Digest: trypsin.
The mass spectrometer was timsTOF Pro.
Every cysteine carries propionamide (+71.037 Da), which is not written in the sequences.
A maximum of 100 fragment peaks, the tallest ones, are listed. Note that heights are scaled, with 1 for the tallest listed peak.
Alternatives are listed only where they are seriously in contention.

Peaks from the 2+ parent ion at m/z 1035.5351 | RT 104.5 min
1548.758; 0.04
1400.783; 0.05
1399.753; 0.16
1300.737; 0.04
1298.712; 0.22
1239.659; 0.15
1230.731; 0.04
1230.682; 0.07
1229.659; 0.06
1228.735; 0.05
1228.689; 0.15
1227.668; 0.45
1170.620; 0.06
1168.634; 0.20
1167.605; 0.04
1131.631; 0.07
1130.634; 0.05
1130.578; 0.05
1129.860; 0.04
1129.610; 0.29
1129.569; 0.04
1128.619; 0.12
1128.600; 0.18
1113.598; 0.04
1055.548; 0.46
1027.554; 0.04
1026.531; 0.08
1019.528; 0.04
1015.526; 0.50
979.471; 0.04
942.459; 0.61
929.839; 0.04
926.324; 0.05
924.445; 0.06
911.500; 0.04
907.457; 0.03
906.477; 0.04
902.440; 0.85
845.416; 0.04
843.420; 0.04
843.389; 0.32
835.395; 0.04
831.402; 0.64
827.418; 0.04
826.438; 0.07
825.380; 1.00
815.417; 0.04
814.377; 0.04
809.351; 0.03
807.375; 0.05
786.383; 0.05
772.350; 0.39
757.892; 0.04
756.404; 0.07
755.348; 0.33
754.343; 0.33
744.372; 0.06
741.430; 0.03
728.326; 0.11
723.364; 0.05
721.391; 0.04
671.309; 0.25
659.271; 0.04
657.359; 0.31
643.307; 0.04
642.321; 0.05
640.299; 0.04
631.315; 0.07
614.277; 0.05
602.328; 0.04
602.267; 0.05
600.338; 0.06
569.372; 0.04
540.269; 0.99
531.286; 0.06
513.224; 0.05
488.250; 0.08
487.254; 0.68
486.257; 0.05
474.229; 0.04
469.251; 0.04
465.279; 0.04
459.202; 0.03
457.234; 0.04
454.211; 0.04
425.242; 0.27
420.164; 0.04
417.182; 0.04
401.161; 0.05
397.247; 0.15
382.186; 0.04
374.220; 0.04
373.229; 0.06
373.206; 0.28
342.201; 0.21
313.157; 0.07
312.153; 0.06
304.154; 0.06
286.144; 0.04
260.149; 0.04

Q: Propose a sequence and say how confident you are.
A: (-17.03)-QSILDMTAVLLACGINPEK
Chance of being right: 99%

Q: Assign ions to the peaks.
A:
b8-H2O 825.380
b5 540.269
y8 902.440
y4 487.254
y7 831.402
b9 942.459
y9 1015.526
b10 1055.548
y11 1227.668
b7 772.350
b7-H2O 754.343
b8 843.389
y6 657.359
y3 373.206
b4 425.242
b6 671.309
y12 1298.712
internal ILD 342.201
b11 1168.634
y10 1128.600
y13 1399.753
b12 1239.659
a4 397.247
parent-H2O^2 1026.531
b9-H2O 924.445
y5 600.338
b3 312.153
y7-NH3 814.377
a10 1027.554
a6 643.307
internal CGIN 459.202

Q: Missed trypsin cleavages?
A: Zero missed sites.